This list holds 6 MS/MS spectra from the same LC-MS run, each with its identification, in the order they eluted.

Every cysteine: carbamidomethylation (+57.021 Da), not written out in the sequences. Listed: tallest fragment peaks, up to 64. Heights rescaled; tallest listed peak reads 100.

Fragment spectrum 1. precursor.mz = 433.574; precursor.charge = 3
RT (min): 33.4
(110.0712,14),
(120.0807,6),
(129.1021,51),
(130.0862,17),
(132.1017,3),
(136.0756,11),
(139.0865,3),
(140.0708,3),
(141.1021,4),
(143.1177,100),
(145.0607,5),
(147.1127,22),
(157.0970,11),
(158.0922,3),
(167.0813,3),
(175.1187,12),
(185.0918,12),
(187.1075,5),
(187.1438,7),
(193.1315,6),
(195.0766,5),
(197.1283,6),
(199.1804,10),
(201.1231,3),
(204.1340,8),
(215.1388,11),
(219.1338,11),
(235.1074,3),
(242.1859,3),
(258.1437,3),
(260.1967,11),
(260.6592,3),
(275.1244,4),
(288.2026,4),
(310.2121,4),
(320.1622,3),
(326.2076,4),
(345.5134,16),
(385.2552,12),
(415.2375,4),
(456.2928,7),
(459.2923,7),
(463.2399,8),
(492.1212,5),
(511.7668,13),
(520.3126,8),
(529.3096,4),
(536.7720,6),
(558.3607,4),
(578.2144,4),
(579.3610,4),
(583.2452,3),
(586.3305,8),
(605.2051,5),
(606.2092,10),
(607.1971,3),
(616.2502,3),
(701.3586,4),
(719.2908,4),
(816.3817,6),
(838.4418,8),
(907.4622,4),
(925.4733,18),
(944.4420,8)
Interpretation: LIKQDDGGSPIR
Assignment confidence: strong
Elemental formula: C55H95N17O19 | Theoretical neutral mass: 1297.6990 Da | Bonds covered: 9 of 11 | Residues the ladder does not order: G8-S9
Interpreted peaks:
| m/z | ion |
|---|---|
| 175.1187 | y1 |
| 288.2026 | y2 |
| 385.2552 | y3 |
| 193.1315 | y3(2+) |
| 529.3096 | y5 |
| 586.3305 | y6 |
| 701.3586 | y7 |
| 816.3817 | y8 |
| 944.4420 | y9 |
| 536.7720 | y10(2+) |
| 158.0922 | y1-NH3 |
| 199.1804 | a2 |

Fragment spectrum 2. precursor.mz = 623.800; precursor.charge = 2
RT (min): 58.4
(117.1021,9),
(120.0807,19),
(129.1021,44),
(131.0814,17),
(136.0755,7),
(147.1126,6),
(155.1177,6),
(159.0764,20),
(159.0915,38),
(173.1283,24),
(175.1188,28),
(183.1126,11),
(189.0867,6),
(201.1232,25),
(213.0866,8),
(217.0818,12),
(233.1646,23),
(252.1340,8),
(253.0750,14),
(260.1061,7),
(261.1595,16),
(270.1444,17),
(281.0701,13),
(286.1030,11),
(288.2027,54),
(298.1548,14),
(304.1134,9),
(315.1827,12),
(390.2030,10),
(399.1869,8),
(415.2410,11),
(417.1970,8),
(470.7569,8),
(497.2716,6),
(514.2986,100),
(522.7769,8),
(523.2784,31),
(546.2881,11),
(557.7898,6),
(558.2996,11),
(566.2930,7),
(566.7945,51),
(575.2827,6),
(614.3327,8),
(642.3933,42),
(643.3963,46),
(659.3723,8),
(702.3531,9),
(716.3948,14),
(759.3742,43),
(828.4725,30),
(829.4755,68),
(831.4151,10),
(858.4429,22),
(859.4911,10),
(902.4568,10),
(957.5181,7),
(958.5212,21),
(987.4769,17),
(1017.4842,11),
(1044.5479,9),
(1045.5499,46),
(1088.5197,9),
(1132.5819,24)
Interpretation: SAADADGLLEER
Assignment confidence: strong
Elemental formula: C50H83N15O22 | Theoretical neutral mass: 1245.5837 Da | Bonds covered: 8 of 11 | Source protein: Dopamine receptor D4 (DRD4, A0A3Q1MS41) | Residues the ladder does not order: S1-A2, L9-E11
Interpreted peaks:
| m/z | ion |
|---|---|
| 175.1188 | y1 |
| 546.2881 | y4 |
| 659.3723 | y5 |
| 716.3948 | y6 |
| 831.4151 | y7 |
| 902.4568 | y8 |
| 1017.4842 | y9 |
| 1088.5197 | y10 |
| 159.0764 | b2 |
| 131.0814 | a2 |
Apparently also in the isolation window: LSSEWKPEIR, 2+, precursor 622.84. Ions: b2 201.1232, y2 288.2027, b4 417.1970, y4 514.2986, y5 642.3933, y6 828.4725, y7 957.5181, y8 1044.5479

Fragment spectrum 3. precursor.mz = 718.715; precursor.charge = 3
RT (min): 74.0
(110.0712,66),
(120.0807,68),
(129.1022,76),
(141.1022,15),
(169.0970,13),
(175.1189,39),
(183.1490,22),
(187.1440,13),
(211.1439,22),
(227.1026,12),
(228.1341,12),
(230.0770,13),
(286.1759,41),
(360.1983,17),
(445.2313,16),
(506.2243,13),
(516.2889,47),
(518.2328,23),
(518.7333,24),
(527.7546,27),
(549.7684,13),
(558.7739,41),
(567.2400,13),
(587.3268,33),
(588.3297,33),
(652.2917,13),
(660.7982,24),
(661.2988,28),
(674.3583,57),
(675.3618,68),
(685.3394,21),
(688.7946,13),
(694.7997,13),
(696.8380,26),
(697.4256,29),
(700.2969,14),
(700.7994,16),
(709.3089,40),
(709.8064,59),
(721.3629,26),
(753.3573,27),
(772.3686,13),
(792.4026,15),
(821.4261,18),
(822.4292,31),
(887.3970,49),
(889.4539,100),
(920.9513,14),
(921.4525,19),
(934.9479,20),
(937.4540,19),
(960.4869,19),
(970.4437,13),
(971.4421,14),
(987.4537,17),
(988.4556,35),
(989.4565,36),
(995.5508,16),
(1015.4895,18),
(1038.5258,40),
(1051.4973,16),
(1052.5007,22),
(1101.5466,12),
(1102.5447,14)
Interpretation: KLQVEVPSGGAQAPASASFPGR
Assignment confidence: strong
Elemental formula: C94H152N28O30 | Theoretical neutral mass: 2153.1229 Da | Bonds covered: 7 of 21 | Source protein: Cone cGMP-specific 3',5'-cyclic phosphodiesterase subunit alpha' (PDE6C, P16586) | Residues the ladder does not order: K1-V6, P7-G10, A11-Q12, S16-G21
Interpreted peaks:
| m/z | ion |
|---|---|
| 175.1189 | y1 |
| 721.3629 | y7 |
| 792.4026 | y8 |
| 889.4539 | y9 |
| 445.2313 | y9(2+) |
| 960.4869 | y10 |
| 697.4256 | b6 |
| 995.5508 | b10 |
| 120.0807 | immonium F |
Apparently also in the isolation window: LTGFHETSNINDFSAGVANR, 3+, precursor 717.35. Ions: y3 360.1983, y5 516.2889, y6 587.3268, y7 674.3583, y8 821.4261, b9 987.4537

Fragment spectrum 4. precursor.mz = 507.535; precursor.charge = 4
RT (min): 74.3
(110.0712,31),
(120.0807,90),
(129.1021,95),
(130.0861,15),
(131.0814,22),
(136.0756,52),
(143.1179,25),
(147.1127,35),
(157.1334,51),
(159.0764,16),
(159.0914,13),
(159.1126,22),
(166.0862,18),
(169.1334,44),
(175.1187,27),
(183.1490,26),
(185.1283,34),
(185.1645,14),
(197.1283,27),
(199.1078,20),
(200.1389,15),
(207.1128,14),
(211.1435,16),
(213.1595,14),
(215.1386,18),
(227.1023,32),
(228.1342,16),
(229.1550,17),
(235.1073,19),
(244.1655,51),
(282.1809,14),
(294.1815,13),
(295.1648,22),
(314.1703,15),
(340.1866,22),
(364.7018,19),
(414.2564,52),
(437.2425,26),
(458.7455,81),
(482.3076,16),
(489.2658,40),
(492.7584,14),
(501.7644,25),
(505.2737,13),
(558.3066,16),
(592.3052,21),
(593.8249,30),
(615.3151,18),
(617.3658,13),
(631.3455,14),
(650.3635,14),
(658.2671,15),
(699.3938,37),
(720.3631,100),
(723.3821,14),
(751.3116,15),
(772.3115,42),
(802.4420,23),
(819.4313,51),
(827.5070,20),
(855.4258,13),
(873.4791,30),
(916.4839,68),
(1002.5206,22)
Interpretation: YKPELPLALEAGQKPTGSK
Assignment confidence: very strong
Elemental formula: C92H151N23O28 | Theoretical neutral mass: 2026.1099 Da | Bonds covered: 10 of 18 | Source protein: Ankyrin repeat domain 33B (ANKRD33B, E1BQ20) | Residues the ladder does not order: Y1-L5, G12-Q13, P15-S18
Interpreted peaks:
| m/z | ion |
|---|---|
| 147.1127 | y1 |
| 489.2658 | y5 |
| 617.3658 | y6 |
| 802.4420 | y8 |
| 873.4791 | y9 |
| 437.2425 | y9(2+) |
| 1002.5206 | y10 |
| 501.7644 | y10(2+) |
| 558.3066 | y11(2+) |
| 593.8249 | y12(2+) |
| 650.3635 | y13(2+) |
| 631.3455 | b5 |
| 364.7018 | b6(2+) |
| 129.1021 | y1-H2O |
| 130.0861 | y1-NH3 |
| 492.7584 | y10-H2O(2+) |
| 282.1809 | internal-PLA |
| 314.1703 | internal-ALE |
| 340.1866 | internal-PEL |
| 136.0756 | immonium Y |

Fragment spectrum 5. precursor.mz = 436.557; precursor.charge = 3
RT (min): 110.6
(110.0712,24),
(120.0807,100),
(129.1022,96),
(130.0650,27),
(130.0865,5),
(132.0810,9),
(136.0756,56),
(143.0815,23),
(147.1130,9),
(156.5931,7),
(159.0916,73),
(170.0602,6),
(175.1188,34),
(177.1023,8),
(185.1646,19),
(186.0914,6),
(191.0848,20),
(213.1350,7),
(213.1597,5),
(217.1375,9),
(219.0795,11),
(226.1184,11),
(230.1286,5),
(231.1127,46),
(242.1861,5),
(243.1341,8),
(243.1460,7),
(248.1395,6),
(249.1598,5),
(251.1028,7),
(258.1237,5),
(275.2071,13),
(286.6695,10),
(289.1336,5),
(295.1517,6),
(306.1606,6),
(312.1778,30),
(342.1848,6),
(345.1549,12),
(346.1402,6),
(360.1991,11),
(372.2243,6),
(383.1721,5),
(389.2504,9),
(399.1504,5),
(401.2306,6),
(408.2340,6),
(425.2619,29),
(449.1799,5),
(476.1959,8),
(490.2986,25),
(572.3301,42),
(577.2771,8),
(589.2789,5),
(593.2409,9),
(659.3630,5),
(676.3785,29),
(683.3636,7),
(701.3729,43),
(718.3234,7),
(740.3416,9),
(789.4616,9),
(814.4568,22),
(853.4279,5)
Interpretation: QFSMLEFLHR
Assignment confidence: very strong
Elemental formula: C60H90N16O15S | Theoretical neutral mass: 1306.6492 Da | Bonds covered: 6 of 9 | Source protein: Acid-sensing ion channel 2 (ASIC2, Q0VC38) | Residues the ladder does not order: Q1-M4
Interpreted peaks:
| m/z | ion |
|---|---|
| 175.1188 | y1 |
| 312.1778 | y2 |
| 156.5931 | y2(2+) |
| 425.2619 | y3 |
| 213.1350 | y3(2+) |
| 572.3301 | y4 |
| 286.6695 | y4(2+) |
| 701.3729 | y5 |
| 814.4568 | y6 |
| 295.1517 | y2-NH3 |
| 408.2340 | y3-NH3 |
| 683.3636 | y5-H2O |
| 342.1848 | y5-H2O(2+) |
| 258.1237 | b2-H2O |
| 345.1549 | b3-H2O |
| 346.1402 | b3-NH3 |
| 476.1959 | b4-H2O |
| 589.2789 | b5-H2O |
| 718.3234 | b6-H2O |
| 248.1395 | a2 |
| 110.0712 | immonium H |
| 120.0807 | immonium F |
Apparently also in the isolation window: VIKWFDYLWTNKK, 4+, precursor 435.99. Ions: y1 147.1130, b2 213.1597, y2 275.2071, y3 389.2504, y4 490.2986, y5 676.3785, y6 789.4616

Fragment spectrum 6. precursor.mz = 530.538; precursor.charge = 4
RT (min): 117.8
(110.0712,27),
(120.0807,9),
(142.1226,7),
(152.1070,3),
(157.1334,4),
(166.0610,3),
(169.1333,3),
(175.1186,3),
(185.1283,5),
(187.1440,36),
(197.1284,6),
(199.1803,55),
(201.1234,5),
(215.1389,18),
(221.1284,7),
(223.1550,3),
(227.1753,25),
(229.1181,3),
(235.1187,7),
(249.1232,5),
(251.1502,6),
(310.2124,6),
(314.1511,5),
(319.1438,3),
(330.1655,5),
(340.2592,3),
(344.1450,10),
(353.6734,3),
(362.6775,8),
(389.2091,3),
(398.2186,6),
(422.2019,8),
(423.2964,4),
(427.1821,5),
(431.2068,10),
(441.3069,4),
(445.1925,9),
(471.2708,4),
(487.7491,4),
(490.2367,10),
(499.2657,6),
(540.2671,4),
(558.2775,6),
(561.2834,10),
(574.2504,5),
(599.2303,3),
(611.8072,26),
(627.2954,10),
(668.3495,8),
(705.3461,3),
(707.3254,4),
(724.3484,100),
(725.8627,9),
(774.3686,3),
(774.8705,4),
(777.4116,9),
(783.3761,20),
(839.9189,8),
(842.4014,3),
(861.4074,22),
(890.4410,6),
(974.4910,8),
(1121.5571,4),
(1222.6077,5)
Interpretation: IILTLDDITFLHPHGGNSR
Assignment confidence: very strong
Elemental formula: C95H151N27O28 | Theoretical neutral mass: 2118.1222 Da | Bonds covered: 14 of 18 | Source protein: Retinal guanylyl cyclase 1 (GUCY2D, P55203) | Residues the ladder does not order: G15-S18
Interpreted peaks:
| m/z | ion |
|---|---|
| 175.1186 | y1 |
| 490.2367 | y5 |
| 627.2954 | y6 |
| 314.1511 | y6(2+) |
| 724.3484 | y7 |
| 362.6775 | y7(2+) |
| 861.4074 | y8 |
| 431.2068 | y8(2+) |
| 974.4910 | y9 |
| 487.7491 | y9(2+) |
| 1121.5571 | y10 |
| 561.2834 | y10(2+) |
| 1222.6077 | y11 |
| 611.8072 | y11(2+) |
| 668.3495 | y12(2+) |
| 725.8627 | y13(2+) |
| 783.3761 | y14(2+) |
| 839.9189 | y15(2+) |
| 890.4410 | y16(2+) |
| 227.1753 | b2 |
| 340.2592 | b3 |
| 441.3069 | b4 |
| 707.3254 | y7-NH3 |
| 353.6734 | y7-H2O(2+) |
| 422.2019 | y8-H2O(2+) |
| 774.3686 | y14-H2O(2+) |
| 423.2964 | b4-H2O |
| 199.1803 | a2 |
| 187.1440 | internal-LT-CO |
| 197.1284 | internal-LT-H2O |
| 201.1234 | internal-LD-CO |
| 215.1389 | internal-LT |
| 221.1284 | internal-TF-CO |
| 223.1550 | internal-LH-CO |
| 229.1181 | internal-LD |
| 235.1187 | internal-HP |
| 249.1232 | internal-TF |
| 251.1502 | internal-LH |
| 330.1655 | internal-TLD |
| 344.1450 | internal-LDD |
| 398.2186 | internal-FLH |
| 445.1925 | internal-TLDD |
| 499.2657 | internal-TFLH |
| 110.0712 | immonium H |
| 120.0807 | immonium F |
| 774.8705 | y14-H2O(2+) isotope |

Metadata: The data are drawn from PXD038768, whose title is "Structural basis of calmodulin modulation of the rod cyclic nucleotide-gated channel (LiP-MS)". Material from Bos taurus was analysed. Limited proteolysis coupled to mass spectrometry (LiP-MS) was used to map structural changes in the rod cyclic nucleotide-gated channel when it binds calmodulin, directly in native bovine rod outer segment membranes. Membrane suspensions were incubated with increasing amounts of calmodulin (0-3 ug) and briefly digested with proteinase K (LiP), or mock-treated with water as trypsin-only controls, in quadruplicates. Conditions of this sample: material: rod outer segment membranes. Protease: trypsin. MS/MS on Orbitrap Exploris 480, fragmentation by HCD.